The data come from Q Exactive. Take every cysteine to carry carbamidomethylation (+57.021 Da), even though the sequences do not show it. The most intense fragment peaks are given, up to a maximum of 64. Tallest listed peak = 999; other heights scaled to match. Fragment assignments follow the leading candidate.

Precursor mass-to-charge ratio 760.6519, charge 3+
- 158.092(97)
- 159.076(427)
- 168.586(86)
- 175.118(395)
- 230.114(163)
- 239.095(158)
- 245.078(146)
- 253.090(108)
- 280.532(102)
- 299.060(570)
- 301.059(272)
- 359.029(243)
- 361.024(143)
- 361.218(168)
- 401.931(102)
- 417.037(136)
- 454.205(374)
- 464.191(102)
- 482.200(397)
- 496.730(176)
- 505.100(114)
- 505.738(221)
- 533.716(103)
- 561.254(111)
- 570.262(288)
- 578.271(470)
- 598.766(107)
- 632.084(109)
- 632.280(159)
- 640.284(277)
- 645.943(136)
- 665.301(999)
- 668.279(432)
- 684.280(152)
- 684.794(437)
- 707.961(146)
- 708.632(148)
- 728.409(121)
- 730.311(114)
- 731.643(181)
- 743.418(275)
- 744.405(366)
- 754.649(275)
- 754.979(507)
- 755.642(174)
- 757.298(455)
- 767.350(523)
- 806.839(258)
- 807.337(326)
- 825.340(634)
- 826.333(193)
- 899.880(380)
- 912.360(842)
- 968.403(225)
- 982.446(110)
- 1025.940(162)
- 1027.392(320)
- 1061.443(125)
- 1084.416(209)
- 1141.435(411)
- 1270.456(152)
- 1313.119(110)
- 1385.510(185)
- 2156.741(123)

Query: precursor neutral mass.
A neutral mass of 2278.934 Da follows from (m/z − 1.00728) × 3.

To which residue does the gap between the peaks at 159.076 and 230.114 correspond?
Peak-to-peak difference 71.038; matches alanine (A), residue mass 71.037.

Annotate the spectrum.
158.092 is y1-NH3, 159.076 is b2, 175.118 is y1, 230.114 is b3, 245.078 is int DE, 253.090 is int DH, 361.218 is y3, 454.205 is a5, 464.191 is b5-H2O, 482.200 is b5, 496.730 is b9-H2O^2, 505.738 is b9^2, 533.716 is y10-H2O^2, 561.254 is y5-NH3, 570.262 is b10^2, 578.271 is y5, 598.766 is b11^2, 640.284 is a6, 665.301 is y6, 668.279 is b6, 684.280 is y18^3, 684.794 is b13^2, 707.961 is y19^3, 731.643 is y20^3, 754.649 is precursor-H2O^3, 754.979 is precursor-NH3^3, 757.298 is y14^2, 767.350 is b7, 806.839 is y15^2, 807.337 is y7-H2O, 825.340 is y7, 826.333 is y7 isotope, 899.880 is y16^2, 912.360 is y8, 968.403 is y17^2, 1025.940 is y18^2, 1027.392 is y9, 1061.443 is y19^2, 1084.416 is y10, 1141.435 is y11, 1270.456 is y12, 1385.510 is y13

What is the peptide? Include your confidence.
SAADHWVKDEGGDSCSGCSVR
Posterior probability: 99%
Alternatives: none close